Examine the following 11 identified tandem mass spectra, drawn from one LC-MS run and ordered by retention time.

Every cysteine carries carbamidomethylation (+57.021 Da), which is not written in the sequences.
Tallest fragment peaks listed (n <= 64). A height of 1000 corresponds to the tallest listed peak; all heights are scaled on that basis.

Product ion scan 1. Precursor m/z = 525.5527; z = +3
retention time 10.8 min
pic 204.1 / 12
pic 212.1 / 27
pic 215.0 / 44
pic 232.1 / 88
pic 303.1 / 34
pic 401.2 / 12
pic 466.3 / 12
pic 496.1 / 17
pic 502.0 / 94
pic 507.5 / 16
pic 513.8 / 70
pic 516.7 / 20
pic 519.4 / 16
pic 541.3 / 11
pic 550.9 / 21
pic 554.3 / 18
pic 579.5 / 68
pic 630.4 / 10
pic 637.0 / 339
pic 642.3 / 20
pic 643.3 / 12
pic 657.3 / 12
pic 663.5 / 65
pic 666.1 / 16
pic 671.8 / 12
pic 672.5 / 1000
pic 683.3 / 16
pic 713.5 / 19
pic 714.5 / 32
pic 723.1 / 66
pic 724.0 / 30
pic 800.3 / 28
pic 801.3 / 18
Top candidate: ACAN[Deamidated]GGTCVEGGGAHR (85%); else anything else (15%)
Calculated monoisotopic mass: 1573.6362 Da
Mass error: +0.1 ppm
Share of listed intensity explained: 75%
Marked peaks: {"550.9": "y11++", "579.5": "y12++", "637.0": "y13++", "672.5": "y14++", "232.1": "b2", "303.1": "b3", "663.5": "y14-H2O++", "502.0": "y15+++ or b10-H2O++"}

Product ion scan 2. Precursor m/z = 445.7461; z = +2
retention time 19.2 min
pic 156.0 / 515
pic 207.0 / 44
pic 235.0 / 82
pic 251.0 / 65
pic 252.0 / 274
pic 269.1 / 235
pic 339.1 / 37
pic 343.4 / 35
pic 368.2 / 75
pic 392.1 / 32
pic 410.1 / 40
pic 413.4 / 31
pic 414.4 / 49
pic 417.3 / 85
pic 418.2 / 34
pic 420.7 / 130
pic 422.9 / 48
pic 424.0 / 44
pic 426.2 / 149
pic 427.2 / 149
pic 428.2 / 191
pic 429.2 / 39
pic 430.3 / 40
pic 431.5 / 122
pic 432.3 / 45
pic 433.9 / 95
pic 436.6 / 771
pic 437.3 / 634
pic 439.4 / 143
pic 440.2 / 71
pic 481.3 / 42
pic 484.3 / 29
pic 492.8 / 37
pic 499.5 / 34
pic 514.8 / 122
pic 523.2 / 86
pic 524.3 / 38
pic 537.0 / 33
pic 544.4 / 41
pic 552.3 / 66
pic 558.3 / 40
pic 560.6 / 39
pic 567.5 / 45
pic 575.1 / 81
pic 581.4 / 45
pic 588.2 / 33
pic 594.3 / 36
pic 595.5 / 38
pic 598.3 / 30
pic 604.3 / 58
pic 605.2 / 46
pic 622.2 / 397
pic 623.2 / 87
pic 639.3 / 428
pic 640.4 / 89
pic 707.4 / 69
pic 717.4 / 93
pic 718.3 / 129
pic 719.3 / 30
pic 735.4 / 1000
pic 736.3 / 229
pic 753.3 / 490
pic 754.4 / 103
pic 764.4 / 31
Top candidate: HNSALVIH (99%)
Calculated monoisotopic mass: 889.4770 Da
Mass error: +0.7 ppm
Share of listed intensity explained: 62%
Peptide ends: one end was not made by the enzyme
Marked peaks: {"156.0": "y1", "269.1": "y2", "368.2": "y3", "481.3": "y4", "552.3": "y5", "639.3": "y6", "753.3": "y7", "252.0": "b2", "339.1": "b3", "410.1": "b4", "523.2": "b5", "622.2": "b6", "735.4": "b7", "235.0": "b2-NH3", "392.1": "b4-H2O", "604.3": "b6-H2O", "717.4": "b7-H2O", "718.3": "b7-NH3", "707.4": "a7", "436.6": "prec-H2O++", "524.3": "b5 isotope", "623.2": "b6 isotope", "640.4": "y6 isotope", "719.3": "b7-NH3 isotope", "754.4": "y7 isotope"}

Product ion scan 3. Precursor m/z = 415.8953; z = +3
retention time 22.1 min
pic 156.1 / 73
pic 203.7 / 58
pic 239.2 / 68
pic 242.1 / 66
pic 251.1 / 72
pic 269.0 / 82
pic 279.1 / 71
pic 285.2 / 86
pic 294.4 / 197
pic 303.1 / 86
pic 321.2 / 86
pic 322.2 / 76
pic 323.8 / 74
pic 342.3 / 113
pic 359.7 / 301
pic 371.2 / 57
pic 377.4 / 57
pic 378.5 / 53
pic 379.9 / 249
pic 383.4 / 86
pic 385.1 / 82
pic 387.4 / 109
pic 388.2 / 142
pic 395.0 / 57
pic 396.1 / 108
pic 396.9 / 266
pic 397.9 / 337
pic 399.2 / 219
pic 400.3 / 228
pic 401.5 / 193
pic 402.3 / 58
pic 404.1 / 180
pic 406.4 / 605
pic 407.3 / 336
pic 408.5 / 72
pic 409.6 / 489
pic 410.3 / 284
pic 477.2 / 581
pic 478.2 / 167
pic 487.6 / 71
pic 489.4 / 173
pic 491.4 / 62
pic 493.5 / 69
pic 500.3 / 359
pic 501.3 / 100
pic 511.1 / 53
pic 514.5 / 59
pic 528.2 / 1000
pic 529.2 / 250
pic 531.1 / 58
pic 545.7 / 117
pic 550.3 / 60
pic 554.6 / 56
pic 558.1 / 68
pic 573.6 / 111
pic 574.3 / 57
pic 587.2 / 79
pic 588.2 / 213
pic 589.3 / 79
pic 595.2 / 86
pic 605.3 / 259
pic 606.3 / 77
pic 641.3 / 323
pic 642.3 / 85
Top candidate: REIEIQAHLH (99%)
Calculated monoisotopic mass: 1244.6626 Da
Mass error: +1.2 ppm
Share of listed intensity explained: 41%
Peptide ends: one end was not made by the enzyme
Marked peaks: {"156.1": "y1", "477.2": "y4", "605.3": "y5", "303.1": "y5++", "359.7": "y6++", "528.2": "b4", "641.3": "b5", "385.1": "b6++", "489.4": "b8++", "251.1": "y2-H2O", "388.2": "y3-H2O", "588.2": "y5-NH3", "371.2": "a3", "269.0": "y2 or b2-NH3", "321.2": "b5++ or y8+++", "545.7": "b9++ or y9++", "478.2": "y4 isotope", "529.2": "b4 isotope", "589.3": "y5-NH3 isotope", "606.3": "y5 isotope", "642.3": "b5 isotope"}

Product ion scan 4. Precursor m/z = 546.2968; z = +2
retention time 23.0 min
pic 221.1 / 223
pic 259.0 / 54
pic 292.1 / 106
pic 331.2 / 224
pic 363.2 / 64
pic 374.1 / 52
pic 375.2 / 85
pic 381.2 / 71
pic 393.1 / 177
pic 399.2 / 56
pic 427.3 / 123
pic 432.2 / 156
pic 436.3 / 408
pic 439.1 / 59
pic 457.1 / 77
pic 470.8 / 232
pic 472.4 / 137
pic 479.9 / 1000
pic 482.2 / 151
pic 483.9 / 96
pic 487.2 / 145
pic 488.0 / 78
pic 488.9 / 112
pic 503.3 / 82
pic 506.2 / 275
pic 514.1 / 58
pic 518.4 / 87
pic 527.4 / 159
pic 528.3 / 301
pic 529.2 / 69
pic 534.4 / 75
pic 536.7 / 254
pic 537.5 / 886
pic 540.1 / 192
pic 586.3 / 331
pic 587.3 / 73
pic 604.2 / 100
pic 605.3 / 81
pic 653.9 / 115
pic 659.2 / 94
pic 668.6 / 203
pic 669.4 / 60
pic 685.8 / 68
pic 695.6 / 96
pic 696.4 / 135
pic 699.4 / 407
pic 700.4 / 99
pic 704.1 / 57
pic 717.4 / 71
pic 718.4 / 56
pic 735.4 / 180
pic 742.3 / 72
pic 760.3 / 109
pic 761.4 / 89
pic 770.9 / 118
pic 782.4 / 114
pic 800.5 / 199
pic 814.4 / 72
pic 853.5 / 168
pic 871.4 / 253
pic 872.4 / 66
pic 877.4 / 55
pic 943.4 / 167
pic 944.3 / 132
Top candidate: VHHLVLTASD (99%)
Calculated monoisotopic mass: 1090.5771 Da
Mass error: +1.8 ppm
Share of listed intensity explained: 49%
Peptide ends: one end was not made by the enzyme
Marked peaks: {"221.1": "y2", "292.1": "y3", "393.1": "y4", "506.2": "y5", "605.3": "y6", "374.1": "b3", "487.2": "b4", "586.3": "b5", "699.4": "b6", "800.5": "b7", "871.4": "b8", "436.3": "b8++", "479.9": "b9++", "375.2": "y4-H2O", "782.4": "b7-H2O", "853.5": "b8-H2O", "537.5": "prec-H2O++", "872.4": "b8 isotope"}

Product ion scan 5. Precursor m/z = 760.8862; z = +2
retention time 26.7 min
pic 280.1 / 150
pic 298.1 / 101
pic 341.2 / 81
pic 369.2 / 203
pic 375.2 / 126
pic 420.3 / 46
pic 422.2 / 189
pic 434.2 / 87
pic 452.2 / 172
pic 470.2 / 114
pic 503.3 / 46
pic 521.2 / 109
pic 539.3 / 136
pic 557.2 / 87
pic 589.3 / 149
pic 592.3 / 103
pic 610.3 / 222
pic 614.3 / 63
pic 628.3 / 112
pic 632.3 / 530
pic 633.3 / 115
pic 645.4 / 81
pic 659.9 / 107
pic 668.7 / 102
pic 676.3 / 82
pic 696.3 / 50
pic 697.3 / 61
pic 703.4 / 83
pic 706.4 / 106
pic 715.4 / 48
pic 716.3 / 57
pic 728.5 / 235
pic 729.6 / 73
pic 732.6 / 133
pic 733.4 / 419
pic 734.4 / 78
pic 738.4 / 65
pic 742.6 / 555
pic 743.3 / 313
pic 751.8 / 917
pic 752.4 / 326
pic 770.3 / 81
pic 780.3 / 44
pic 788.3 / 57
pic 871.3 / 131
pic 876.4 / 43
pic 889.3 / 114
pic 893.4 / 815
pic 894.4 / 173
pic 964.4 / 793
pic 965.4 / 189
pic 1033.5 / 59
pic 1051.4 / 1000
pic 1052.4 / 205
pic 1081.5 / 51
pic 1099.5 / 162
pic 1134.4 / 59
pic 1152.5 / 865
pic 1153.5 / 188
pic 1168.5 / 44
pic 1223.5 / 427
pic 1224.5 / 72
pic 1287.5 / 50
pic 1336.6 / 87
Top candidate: PSLATSACTPISTSK (99%)
Calculated monoisotopic mass: 1519.7552 Da
Mass error: +1.7 ppm
Share of listed intensity explained: 78%
Peptide ends: one end was not made by the enzyme
Marked peaks: {"422.2": "y4", "632.3": "y6", "733.4": "y7", "893.4": "y8", "964.4": "y9", "1051.4": "y10", "1152.5": "y11", "1223.5": "y12", "1336.6": "y13", "668.7": "y13++", "298.1": "b3", "369.2": "b4", "470.2": "b5", "557.2": "b6", "628.3": "b7", "788.3": "b8", "889.3": "b9", "1099.5": "b11", "1287.5": "b13", "614.3": "y6-H2O", "715.4": "y7-H2O", "716.3": "y7-NH3", "876.4": "y8-NH3", "1033.5": "y10-H2O", "1134.4": "y11-H2O", "659.9": "y13-H2O++", "703.4": "y14-H2O++", "280.1": "b3-H2O", "452.2": "b5-H2O", "539.3": "b6-H2O", "610.3": "b7-H2O", "770.3": "b8-H2O", "871.3": "b9-H2O", "1081.5": "b11-H2O", "1168.5": "b12-H2O", "341.2": "a4", "751.8": "prec-H2O++", "633.3": "y6 isotope", "734.4": "y7 isotope", "894.4": "y8 isotope", "965.4": "y9 isotope", "1052.4": "y10 isotope", "1153.5": "y11 isotope", "1224.5": "y12 isotope"}

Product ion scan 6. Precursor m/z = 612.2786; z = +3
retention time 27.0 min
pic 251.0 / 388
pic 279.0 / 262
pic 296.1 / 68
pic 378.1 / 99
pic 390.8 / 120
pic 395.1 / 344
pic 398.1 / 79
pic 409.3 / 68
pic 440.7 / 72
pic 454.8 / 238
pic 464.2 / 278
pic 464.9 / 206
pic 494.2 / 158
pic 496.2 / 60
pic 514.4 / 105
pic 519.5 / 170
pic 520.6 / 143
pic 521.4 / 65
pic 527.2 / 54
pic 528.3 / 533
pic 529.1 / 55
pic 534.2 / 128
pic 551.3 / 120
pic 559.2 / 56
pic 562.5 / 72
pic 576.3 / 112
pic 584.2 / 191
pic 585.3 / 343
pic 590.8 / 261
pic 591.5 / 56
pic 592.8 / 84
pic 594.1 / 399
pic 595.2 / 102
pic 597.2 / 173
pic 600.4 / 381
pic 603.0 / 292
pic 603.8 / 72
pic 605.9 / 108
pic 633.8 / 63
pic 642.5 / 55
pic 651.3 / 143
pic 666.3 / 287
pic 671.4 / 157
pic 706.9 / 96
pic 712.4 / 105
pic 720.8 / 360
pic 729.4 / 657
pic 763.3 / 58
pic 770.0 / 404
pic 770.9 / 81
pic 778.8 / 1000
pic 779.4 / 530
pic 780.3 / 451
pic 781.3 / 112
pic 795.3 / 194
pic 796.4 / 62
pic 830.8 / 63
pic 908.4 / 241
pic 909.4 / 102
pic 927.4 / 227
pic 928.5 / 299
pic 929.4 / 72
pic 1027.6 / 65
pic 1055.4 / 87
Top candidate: DYVRTCIM[Oxidation]NN[Deamidated]GVGYR (98%)
Calculated monoisotopic mass: 1833.8138 Da
Mass error: +0.1 ppm
Share of listed intensity explained: 58%
Marked peaks: {"395.1": "y3", "494.2": "y4", "551.3": "y5", "666.3": "y6", "390.8": "y7++", "927.4": "y8", "464.2": "y8++", "600.4": "y10++", "651.3": "y11++", "729.4": "y12++", "778.8": "y13++", "279.0": "b2", "378.1": "b3", "534.2": "b4", "795.3": "b6", "398.1": "b6++", "908.4": "b7", "454.8": "b7++", "1055.4": "b8", "528.3": "b8++", "585.3": "b9++", "671.4": "b11++", "720.8": "b12++", "830.8": "b14++", "763.3": "y7-NH3", "576.3": "b9-H2O++", "633.8": "b10-H2O++", "251.0": "a2", "796.4": "b6 isotope", "909.4": "b7 isotope"}

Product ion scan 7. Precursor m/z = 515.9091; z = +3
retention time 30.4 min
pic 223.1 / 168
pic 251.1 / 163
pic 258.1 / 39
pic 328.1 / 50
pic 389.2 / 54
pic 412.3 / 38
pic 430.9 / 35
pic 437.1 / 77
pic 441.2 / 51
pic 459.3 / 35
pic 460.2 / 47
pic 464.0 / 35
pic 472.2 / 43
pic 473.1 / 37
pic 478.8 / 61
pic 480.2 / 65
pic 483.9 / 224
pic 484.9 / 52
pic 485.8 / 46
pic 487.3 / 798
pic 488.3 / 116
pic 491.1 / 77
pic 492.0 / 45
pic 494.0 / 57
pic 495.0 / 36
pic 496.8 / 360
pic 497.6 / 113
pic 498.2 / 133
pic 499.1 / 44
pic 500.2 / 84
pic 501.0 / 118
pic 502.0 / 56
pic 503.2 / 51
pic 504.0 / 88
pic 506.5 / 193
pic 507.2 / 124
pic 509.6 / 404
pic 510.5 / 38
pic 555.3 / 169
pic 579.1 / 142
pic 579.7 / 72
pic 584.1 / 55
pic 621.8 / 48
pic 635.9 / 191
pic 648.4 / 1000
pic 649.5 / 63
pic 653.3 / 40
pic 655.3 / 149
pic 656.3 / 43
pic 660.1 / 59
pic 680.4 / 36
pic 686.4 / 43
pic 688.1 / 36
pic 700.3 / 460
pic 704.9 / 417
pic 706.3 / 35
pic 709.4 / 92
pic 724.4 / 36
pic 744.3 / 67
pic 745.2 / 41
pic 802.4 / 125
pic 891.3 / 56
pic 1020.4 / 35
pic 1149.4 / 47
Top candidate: HIGEFCFHEIEK (99%)
Calculated monoisotopic mass: 1544.7082 Da
Mass error: -1.8 ppm
Share of listed intensity explained: 44%
Peptide ends: one end was not made by the enzyme
Marked peaks: {"389.2": "y3", "655.3": "y5", "802.4": "y6", "555.3": "y8++", "648.4": "y10++", "704.9": "y11++", "251.1": "b2", "437.1": "b4", "744.3": "b6", "891.3": "b7", "579.1": "b9++", "635.9": "b10++", "700.3": "b11++", "258.1": "y2-H2O", "500.2": "y4-H2O", "223.1": "a2", "656.3": "y5 isotope", "745.2": "b6 isotope"}

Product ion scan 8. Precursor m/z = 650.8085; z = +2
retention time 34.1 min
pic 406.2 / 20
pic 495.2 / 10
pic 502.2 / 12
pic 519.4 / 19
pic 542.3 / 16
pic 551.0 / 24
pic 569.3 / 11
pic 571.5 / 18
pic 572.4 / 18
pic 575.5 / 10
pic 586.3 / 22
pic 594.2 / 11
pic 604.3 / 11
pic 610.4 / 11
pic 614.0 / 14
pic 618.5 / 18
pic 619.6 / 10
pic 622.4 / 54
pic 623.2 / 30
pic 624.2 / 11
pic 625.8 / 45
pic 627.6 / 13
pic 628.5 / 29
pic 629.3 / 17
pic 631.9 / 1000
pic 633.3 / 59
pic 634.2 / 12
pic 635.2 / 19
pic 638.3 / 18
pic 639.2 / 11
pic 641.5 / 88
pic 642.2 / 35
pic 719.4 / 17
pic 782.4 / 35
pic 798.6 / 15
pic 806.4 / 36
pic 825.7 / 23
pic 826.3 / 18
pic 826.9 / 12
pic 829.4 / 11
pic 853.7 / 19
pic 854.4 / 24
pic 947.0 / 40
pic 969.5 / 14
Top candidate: GCNYSSLLHIH (90%)
Calculated monoisotopic mass: 1299.6030 Da
Mass error: -0.4 ppm
Share of listed intensity explained: 11%
Peptide ends: one end was not made by the enzyme
Marked peaks: {"806.4": "y7", "622.4": "y10++", "782.4": "b7", "641.5": "prec-H2O++"}

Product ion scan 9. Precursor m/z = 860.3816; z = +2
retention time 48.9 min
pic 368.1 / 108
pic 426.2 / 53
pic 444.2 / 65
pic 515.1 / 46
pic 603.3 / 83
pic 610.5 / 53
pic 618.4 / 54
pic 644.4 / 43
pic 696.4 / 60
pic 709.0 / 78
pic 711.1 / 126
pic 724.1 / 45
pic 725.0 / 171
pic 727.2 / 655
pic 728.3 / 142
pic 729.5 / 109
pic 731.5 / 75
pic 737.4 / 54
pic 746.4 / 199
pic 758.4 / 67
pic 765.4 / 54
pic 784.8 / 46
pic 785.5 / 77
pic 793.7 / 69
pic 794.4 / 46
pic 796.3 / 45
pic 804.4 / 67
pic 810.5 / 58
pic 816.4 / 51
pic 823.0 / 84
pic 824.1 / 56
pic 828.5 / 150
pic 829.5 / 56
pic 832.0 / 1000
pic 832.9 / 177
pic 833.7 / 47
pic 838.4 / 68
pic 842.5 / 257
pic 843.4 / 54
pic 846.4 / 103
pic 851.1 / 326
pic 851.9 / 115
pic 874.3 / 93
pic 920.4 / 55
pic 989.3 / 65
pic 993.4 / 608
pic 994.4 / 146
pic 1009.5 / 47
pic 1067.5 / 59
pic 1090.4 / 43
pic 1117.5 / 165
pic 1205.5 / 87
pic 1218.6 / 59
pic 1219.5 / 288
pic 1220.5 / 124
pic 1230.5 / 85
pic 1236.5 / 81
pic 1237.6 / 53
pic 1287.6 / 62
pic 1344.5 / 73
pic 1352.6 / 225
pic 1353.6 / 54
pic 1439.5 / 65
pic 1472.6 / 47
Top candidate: VEFNLKDFPDFSM[Oxidation]D (99%)
Calculated monoisotopic mass: 1718.7498 Da
Mass error: -0.7 ppm
Share of listed intensity explained: 46%
Peptide ends: one end was not made by the enzyme
Marked peaks: {"368.1": "y3", "515.1": "y4", "727.2": "y6", "874.3": "y7", "989.3": "y8", "1117.5": "y9", "1230.5": "y10", "1344.5": "y11", "746.4": "y12++", "603.3": "b5", "731.5": "b6", "846.4": "b7", "993.4": "b8", "1090.4": "b9", "1205.5": "b10", "1352.6": "b11", "1439.5": "b12", "828.5": "b7-H2O", "851.1": "prec-H2O++", "728.3": "y6 isotope", "994.4": "b8 isotope", "1353.6": "b11 isotope"}

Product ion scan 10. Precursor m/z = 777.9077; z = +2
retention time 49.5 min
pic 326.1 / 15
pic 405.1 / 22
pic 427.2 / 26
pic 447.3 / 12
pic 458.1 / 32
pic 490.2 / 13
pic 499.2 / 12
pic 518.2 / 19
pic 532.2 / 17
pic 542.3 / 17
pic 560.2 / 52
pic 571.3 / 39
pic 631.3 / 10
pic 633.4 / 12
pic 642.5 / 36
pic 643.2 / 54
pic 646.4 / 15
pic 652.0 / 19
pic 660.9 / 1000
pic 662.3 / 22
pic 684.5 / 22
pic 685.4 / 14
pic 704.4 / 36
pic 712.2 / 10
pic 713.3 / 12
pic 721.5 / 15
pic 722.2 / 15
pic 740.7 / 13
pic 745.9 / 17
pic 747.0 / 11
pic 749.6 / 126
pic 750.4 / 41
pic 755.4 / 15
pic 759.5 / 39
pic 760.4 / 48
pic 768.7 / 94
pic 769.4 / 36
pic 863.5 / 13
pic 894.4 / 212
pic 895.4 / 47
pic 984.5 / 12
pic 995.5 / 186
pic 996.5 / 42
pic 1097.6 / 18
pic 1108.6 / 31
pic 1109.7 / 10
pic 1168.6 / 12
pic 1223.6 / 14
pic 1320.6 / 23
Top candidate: FSPDITPIILAAHC (90%)
Calculated monoisotopic mass: 1553.7912 Da
Mass error: +6.2 ppm
Share of listed intensity explained: 72%
Peptide ends: one end was not made by the enzyme
Marked peaks: {"458.1": "y4", "571.3": "y5", "684.5": "y6", "894.4": "y8", "995.5": "y9", "1108.6": "y10", "1320.6": "y12", "660.9": "y12++", "704.4": "y13++", "560.2": "b5", "643.2": "b6-H2O", "768.7": "prec-H2O++", "895.4": "y8 isotope", "996.5": "y9 isotope", "1109.7": "y10 isotope"}

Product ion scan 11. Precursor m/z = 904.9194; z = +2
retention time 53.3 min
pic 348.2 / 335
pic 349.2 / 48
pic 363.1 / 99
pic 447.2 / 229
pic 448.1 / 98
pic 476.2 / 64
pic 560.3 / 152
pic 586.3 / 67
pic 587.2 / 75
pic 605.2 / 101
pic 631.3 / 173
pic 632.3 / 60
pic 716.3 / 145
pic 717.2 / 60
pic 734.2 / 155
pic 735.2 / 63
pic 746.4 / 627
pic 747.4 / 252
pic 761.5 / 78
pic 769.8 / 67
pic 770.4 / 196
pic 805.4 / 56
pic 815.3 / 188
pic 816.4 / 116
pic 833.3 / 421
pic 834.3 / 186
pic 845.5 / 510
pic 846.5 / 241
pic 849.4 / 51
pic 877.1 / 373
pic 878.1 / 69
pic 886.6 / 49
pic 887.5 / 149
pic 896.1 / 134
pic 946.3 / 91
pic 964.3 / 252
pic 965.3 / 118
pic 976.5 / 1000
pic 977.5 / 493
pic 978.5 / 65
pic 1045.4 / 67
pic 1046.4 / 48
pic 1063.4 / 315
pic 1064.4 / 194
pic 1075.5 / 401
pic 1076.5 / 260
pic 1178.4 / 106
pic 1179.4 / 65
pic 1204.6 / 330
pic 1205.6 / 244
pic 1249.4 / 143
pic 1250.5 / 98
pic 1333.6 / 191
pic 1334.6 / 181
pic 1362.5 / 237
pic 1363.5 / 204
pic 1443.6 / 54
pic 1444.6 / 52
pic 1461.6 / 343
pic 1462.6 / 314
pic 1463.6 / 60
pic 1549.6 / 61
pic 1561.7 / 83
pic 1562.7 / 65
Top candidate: SCDLEEVMVDALVSNK (90%)
Calculated monoisotopic mass: 1807.8332 Da
Mass error: -4.9 ppm
Share of listed intensity explained: 87%
Marked peaks: {"348.2": "y3", "447.2": "y4", "560.3": "y5", "631.3": "y6", "746.4": "y7", "845.5": "y8", "976.5": "y9", "1075.5": "y10", "1204.6": "y11", "1333.6": "y12", "1561.7": "y14", "363.1": "b3", "476.2": "b4", "605.2": "b5", "734.2": "b6", "833.3": "b7", "964.3": "b8", "1063.4": "b9", "1178.4": "b10", "1249.4": "b11", "1362.5": "b12", "1461.6": "b13", "587.2": "b5-H2O", "716.3": "b6-H2O", "815.3": "b7-H2O", "946.3": "b8-H2O", "1045.4": "b9-H2O", "1443.6": "b13-H2O", "805.4": "a7", "896.1": "prec-H2O++", "632.3": "y6 isotope", "735.2": "b6 isotope", "747.4": "y7 isotope", "816.4": "b7-H2O isotope", "834.3": "b7 isotope", "846.5": "y8 isotope", "965.3": "b8 isotope", "977.5": "y9 isotope", "1046.4": "b9-H2O isotope", "1064.4": "b9 isotope", "1076.5": "y10 isotope", "1179.4": "b10 isotope", "1205.6": "y11 isotope", "1250.5": "b11 isotope", "1334.6": "y12 isotope", "1363.5": "b12 isotope", "1444.6": "b13-H2O isotope", "1462.6": "b13 isotope", "1562.7": "y14 isotope"}

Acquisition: Recorded for this sample: run type: standard; material: synthetic tryptic peptide pool. MS/MS on Orbitrap Fusion ETD, fragmentation by CID. Fragment masses are of low resolution, good to about 0.5 m/z. Material: synthetic peptides.